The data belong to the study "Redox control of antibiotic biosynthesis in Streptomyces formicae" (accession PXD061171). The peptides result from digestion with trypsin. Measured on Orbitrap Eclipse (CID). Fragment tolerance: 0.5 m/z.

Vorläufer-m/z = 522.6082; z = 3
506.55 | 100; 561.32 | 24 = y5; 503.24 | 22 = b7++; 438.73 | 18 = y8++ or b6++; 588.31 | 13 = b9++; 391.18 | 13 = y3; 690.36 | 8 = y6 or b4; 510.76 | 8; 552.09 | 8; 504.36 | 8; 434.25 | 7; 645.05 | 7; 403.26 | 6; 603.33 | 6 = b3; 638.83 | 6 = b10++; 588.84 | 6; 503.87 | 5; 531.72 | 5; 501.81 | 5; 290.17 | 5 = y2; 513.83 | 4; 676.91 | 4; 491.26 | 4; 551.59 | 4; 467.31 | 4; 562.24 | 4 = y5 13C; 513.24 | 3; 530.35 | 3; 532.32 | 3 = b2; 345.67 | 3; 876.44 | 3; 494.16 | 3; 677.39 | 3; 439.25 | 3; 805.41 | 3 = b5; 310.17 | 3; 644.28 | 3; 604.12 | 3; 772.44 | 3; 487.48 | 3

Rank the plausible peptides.
  (+304.21)-LNASDAEGITDR | 99%